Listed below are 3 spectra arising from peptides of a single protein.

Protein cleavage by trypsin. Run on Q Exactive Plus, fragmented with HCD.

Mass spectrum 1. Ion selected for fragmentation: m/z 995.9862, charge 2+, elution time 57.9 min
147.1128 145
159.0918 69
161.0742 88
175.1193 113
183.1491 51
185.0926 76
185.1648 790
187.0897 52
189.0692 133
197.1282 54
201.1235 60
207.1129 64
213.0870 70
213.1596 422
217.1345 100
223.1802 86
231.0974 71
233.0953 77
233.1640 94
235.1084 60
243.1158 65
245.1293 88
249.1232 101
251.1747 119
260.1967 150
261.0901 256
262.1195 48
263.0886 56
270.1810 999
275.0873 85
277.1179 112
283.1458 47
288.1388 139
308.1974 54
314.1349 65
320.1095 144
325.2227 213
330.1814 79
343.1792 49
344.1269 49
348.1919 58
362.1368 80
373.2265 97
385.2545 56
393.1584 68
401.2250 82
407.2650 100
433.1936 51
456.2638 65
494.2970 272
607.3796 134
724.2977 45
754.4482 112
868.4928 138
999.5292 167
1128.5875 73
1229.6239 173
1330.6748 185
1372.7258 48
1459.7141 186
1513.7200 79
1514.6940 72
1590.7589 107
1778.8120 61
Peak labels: y1+ +K = 147.1128; y2+ +L = 260.1967; y3+ +F = 407.2650; y4+ +S = 494.2970; y5+ +L = 607.3796; y6+ +F = 754.4482; y7+ +N = 868.4928; y8+ +M = 999.5292; y10+ +TE = 1229.6239; y11+ +T = 1330.6748; y12+ +E = 1459.7141; y13+ +M = 1590.7589; y15+ +GM = 1778.8120; b2+ +LV = 213.1596; b3+ +G = 270.1810; b4+ +M = 401.2250; a2+ = 185.1648; a4+ = 373.2265; int GM-CO = 161.0742; int GM = 189.0692; int LS = 201.1235; int SF-CO = 207.1129; int ET-H2O = 213.0870; int ET = 231.0974; int ME-CO = 233.0953; int SF = 235.1084; int ME = 261.0901; int NF = 262.1195; int MM = 263.0886; int VGM = 288.1388; int GMM = 320.1095; int FLS-H2O = 330.1814; int MET-H2O = 344.1269; int FLS = 348.1919; int MET = 362.1368; int MNF = 393.1584
Best match: LVGMMETTEMNFLSFLK - 99%

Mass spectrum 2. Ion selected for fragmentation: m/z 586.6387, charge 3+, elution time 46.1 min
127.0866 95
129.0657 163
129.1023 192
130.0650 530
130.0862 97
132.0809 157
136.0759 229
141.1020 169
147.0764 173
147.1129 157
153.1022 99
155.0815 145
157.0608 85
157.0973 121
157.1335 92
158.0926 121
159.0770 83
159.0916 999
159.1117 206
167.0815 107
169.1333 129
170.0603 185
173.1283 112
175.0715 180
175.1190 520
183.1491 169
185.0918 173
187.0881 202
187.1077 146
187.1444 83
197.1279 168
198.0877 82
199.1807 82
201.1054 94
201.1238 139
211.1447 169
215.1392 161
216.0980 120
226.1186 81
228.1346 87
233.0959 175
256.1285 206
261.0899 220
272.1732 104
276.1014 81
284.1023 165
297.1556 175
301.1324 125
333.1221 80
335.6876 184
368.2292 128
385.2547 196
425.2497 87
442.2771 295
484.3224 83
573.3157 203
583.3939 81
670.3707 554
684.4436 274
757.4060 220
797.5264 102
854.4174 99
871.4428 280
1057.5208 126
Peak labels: y1+ +R = 175.1190; y3+ +PI = 385.2547; y4+ +G = 442.2771; y5+ +M = 573.3157; y6+ +P = 670.3707; y6++ = 335.6876; y7+ +S = 757.4060; y8+ +N = 871.4428; y9+ +W = 1057.5208; b2+ +SS = 175.0715; y1-NH3+ = 158.0926; y3-NH3+ = 368.2292; y4-NH3+ = 425.2497; y8-NH3+ = 854.4174; b2-H2O+ = 157.0608; b3-H2O+ = 256.1285; a2+ = 147.0764; int GP-CO = 127.0866; int GA = 129.0657; int VG-CO = 129.1023; int GP = 155.0815; int VG = 157.0973; int AS = 159.0770; int SV-CO = 159.1117; int SP-H2O = 167.0815; int PI-CO = 183.1491; int SP = 185.0918; int SV = 187.1077; int GAS-H2O = 198.0877; int PI = 211.1447; int GAS = 216.0980; int VGA = 228.1346; immonium W = 159.0916
Best match: SSVGASVLWNSPMGPIR - 99%

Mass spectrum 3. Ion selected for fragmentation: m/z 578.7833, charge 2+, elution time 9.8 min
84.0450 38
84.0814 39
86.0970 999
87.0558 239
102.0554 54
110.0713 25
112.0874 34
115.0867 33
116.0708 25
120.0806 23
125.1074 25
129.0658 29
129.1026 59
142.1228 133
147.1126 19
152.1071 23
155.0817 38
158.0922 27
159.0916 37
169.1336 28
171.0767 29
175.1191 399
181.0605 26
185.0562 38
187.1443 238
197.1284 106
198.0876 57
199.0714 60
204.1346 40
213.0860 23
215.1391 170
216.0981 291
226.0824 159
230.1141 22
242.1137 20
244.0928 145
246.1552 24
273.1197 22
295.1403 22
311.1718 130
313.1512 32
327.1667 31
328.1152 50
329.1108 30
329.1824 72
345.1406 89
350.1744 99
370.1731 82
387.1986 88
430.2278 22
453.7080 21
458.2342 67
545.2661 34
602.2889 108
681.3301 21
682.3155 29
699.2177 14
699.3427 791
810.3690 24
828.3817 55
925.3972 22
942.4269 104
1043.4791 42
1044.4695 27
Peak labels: y1+ +R = 175.1191; y3+ +PD = 387.1986; y4+ +A = 458.2342; y5+ +S = 545.2661; y6+ +G = 602.2889; y7++ +P = 350.1744; y8+ +E = 828.3817; y9+ +N = 942.4269; y10+ +T = 1043.4791; b2+ +IT = 215.1391; b3+ +N = 329.1824; y1-NH3+ = 158.0922; y2-NH3+ = 273.1197; y3-NH3+ = 370.1731; y8-H2O+ = 810.3690; y9-NH3+ = 925.3972; b2-H2O+ = 197.1284; b3-H2O+ = 311.1718; a2+ = 187.1443; int PG = 155.0817; int TN-H2O = 198.0876; int PD = 213.0860; int TN = 216.0981; int NE-H2O = 226.0824; int PGS = 242.1137; int NE = 244.0928; int PGSA = 313.1512; int TNE = 345.1406; immonium E-H2O = 84.0450; immonium L/I = 86.0970; immonium N = 87.0558; immonium E = 102.0554; immonium R-NH3 = 112.0874
Best match: ITNEPGSAPDR - 99%

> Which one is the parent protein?
Outer membrane protein assembly factor BamA (bamA, A0ABX6EGE8, Methylocystis rosea).

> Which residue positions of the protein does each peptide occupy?
LVGMMETTEMNFLSFLK (129-145), ITNEPGSAPDR (337-347), SSVGASVLWNSPMGPIR (727-743).

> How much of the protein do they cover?
Covered residues: 45/769 (6%).